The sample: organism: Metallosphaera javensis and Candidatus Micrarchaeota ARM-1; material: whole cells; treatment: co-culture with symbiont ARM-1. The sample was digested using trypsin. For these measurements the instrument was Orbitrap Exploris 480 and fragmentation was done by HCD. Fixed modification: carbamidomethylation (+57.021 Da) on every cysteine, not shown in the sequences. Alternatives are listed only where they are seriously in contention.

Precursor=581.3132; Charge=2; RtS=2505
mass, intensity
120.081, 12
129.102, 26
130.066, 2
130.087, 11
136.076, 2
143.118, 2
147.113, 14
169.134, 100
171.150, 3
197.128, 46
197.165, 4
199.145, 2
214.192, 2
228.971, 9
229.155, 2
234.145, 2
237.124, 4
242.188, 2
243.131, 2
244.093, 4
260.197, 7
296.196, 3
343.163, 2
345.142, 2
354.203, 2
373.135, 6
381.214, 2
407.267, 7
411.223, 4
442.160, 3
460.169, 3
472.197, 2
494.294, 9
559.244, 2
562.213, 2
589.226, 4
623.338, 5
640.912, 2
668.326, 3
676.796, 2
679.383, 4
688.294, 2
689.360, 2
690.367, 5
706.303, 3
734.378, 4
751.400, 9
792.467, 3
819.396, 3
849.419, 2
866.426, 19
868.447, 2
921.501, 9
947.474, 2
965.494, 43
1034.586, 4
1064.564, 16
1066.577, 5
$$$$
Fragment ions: none made
Match: no confident match
Measured neutral mass: 1160.612 Da